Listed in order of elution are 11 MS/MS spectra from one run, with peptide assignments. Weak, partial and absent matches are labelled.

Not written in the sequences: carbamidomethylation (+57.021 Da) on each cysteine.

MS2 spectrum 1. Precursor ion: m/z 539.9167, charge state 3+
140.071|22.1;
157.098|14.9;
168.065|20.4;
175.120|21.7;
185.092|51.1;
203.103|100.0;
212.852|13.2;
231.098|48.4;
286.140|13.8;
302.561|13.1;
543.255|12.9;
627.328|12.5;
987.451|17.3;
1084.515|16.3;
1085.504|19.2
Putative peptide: TETTTPSTGDHTVDR (prob. 0.90)
Monoisotopic mass: 1616.7278 Da
Share of listed intensity explained: 75%
Observed mass: 1616.728 Da
Stretches of unproven order: T1-E2, S7-D10, H11-D14
Identified fragments:
ion	m/z
y1	175.120
y5	627.328
y9	987.451
y10	1084.515
b2	231.098
a2	203.103
int(PS-CO)	157.098
int(PS)	185.092
int(TPS)	286.140

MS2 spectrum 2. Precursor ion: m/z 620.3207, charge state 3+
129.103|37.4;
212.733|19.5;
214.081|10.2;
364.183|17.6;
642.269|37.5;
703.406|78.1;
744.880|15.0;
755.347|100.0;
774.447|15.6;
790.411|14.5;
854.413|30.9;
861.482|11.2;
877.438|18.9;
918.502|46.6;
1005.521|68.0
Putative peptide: TM(+15.99)GHAGAIVSGSAGTAQAKK (prob. 0.90)
Monoisotopic mass: 1857.9367 Da
Share of listed intensity explained: 82%
Observed mass: 1857.940 Da
Stretches of unproven order: T1-A7, G14-K20
Identified fragments:
ion	m/z
y7	703.406
y8	774.447
y9	861.482
y10	918.502
y11	1005.521
b7	642.269
b8	755.347
b9	854.413
y1-H2O	129.103

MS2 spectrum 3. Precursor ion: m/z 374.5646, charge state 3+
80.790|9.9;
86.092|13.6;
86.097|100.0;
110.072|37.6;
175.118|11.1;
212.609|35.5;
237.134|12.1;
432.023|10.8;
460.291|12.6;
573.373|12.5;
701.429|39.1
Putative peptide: LAVHQLLATR (prob. 0.90)
Monoisotopic mass: 1120.6717 Da
Share of listed intensity explained: 76%
Observed mass: 1120.672 Da
Stretches of unproven order: L1-H4, L7-T9
Identified fragments:
ion	m/z
y1	175.118
y4	460.291
y5	573.373
y6	701.429
int(VH)	237.134
imm(L/I)	86.097
imm(H)	110.072

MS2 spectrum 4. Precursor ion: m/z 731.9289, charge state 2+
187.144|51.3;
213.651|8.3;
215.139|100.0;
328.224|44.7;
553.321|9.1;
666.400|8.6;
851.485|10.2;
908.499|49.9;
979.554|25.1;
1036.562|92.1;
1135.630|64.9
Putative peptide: TLIITPYDKSALK (prob. 0.60)
Observed mass: 1461.843 Da
Identified fragments:
ion	m/z
y10	1135.630
b2	215.139
b3	328.224
a2	187.144

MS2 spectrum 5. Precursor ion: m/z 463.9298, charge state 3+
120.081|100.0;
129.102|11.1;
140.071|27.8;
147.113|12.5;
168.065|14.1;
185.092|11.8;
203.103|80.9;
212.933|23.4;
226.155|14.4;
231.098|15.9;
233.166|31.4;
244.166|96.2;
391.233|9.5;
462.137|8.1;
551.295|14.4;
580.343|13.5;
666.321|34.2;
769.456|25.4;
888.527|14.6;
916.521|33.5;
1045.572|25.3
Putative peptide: TESIREVIAFPK (prob. 0.90)
Monoisotopic mass: 1388.7664 Da
Share of listed intensity explained: 57%
Observed mass: 1388.768 Da
Stretches of unproven order: T1-E2, S3-A9
Identified fragments:
ion	m/z
y1	147.113
y2	244.166
y3	391.233
y10^2	580.343
b2	231.098
y1-H2O	129.102
y2-H2O	226.155
a2	203.103
imm(F)	120.081

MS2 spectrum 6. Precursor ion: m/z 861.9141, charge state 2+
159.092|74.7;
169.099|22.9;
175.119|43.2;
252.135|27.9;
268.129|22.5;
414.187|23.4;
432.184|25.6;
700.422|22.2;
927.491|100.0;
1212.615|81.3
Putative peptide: SSWAVDFDDAGAIGRR (prob. 0.60)
Observed mass: 1721.814 Da
Identified fragments:
ion	m/z
y1	175.119
y7	700.422
b4	432.184
imm(W)	159.092

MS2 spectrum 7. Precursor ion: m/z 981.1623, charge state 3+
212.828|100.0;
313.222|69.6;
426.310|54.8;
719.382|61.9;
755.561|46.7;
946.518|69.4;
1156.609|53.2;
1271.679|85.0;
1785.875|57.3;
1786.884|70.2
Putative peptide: KAIIEEYATHPGDTGSPEVQVAMLTQR (prob. 0.60)
Observed mass: 2940.465 Da
Identified fragments:
ion	m/z
y6	719.382
y8	946.518
y11	1271.679
y17	1785.875
b3	313.222
b4	426.310
b10	1156.609
y17+i	1786.884

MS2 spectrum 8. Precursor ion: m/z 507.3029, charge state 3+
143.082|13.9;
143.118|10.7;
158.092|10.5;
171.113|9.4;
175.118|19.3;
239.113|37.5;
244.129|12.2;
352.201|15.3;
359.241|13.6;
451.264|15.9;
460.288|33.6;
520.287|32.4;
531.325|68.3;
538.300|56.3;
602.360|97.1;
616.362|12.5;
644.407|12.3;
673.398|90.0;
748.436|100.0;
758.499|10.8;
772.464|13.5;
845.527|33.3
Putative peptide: THLVSPLVAAATAIR (prob. 0.99)
Monoisotopic mass: 1518.8882 Da
Share of listed intensity explained: 90%
Observed mass: 1518.887 Da
Stretches of unproven order: T1-H2, P6-L7, A13-I14
Identified fragments:
ion	m/z
y1	175.118
y3	359.241
y4	460.288
y5	531.325
y6	602.360
y7	673.398
y8	772.464
b2	239.113
b3	352.201
b4	451.264
b5	538.300
b7	748.436
y1-NH3	158.092
b5-H2O	520.287
int(AA)	143.082
int(VA-CO)	143.118
int(VA)	171.113
int(AAT)	244.129

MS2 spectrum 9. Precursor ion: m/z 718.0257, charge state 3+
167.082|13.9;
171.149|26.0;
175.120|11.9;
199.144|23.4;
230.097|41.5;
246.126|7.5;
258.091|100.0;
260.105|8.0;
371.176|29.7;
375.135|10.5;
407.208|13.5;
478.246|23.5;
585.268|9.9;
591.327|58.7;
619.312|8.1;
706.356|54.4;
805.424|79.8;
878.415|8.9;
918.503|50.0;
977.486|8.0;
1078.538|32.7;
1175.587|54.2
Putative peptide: VVMQDFTGVPCIVDLATMR (prob. 0.99)
Monoisotopic mass: 2151.0527 Da
Share of listed intensity explained: 96%
Observed mass: 2151.055 Da
Stretches of unproven order: M3-G8, T17-M18
Identified fragments:
ion	m/z
y1	175.120
y3	407.208
y4	478.246
y5	591.327
y6	706.356
y7	805.424
y8	918.503
y9	1078.538
y10	1175.587
b2	199.144
b8	878.415
b9	977.486
a2	171.149
int(PC-CO)	230.097
int(PC)	258.091
int(MQ)	260.105
int(PCI)	371.176
int(MQD)	375.135
int(PCIVD)	585.268

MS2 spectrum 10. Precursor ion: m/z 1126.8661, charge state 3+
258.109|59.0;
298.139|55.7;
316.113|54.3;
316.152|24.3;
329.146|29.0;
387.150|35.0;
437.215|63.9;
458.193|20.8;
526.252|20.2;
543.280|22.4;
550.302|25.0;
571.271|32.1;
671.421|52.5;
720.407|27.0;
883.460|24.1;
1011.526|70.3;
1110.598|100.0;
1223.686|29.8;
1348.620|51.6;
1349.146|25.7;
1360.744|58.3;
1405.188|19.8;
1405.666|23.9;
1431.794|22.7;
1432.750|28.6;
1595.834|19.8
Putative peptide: IAAGEELTETEQEMHDYAHLVQYAVIFDR (prob. 0.90)
Monoisotopic mass: 3377.5874 Da
Share of listed intensity explained: 66%
Observed mass: 3377.576 Da
Stretches of unproven order: I1-E6, L7-Y17, A24-V25, F27-R29
Identified fragments:
ion	m/z
y3	437.215
y4	550.302
y6	720.407
y7	883.460
y8	1011.526
y9	1110.598
y10	1223.686
y11	1360.744
y12	1431.794
b6	571.271
a6	543.280
int(EQ)	258.109
int(GEE)	316.113
int(AAGE)	329.146
int(EQE)	387.150

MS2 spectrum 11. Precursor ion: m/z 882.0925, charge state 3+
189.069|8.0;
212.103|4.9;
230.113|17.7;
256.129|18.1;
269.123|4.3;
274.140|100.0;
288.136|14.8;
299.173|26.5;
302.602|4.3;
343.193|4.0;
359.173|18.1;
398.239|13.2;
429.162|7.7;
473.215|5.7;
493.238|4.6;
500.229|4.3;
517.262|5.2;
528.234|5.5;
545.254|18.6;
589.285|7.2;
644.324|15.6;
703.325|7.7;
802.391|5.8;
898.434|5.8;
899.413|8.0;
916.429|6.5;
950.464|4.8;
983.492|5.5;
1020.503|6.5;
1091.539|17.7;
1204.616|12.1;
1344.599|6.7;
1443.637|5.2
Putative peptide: GMVAWVNGTPTDDVLTQIQTGWPAS (prob. 0.90)
Monoisotopic mass: 2643.2639 Da
Share of listed intensity explained: 68%
Observed mass: 2643.256 Da
Stretches of unproven order: G1-M2, N7-T9, P10-D13, L15-W22, P23-S25
Identified fragments:
ion	m/z
y3	274.140
b2	189.069
b3	288.136
b4	359.173
b5	545.254
b6	644.324
b9	916.429
b13	1344.599
b14	1443.637
y3-H2O	256.129
b9-H2O	898.434
b9-NH3	899.413
a5	517.262
int(TQ-H2O)	212.103
int(TQ)	230.113
int(PTDD)	429.162
int(QTGW)	473.215
int(PTDDV)	528.234
Probably co-isolated: NALVVATEDGSVGNLIAAFVNPTDEK (3+), giving b3 299.173, b4 398.239, y5 589.285, y6 703.325, y7 802.391, y9 1020.503, y10 1091.539, y11 1204.616

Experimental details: Sample organism: Microbacterium sp. The sample: strain: Viu2A. Cleaved with trypsin. MS used: Q Exactive HF.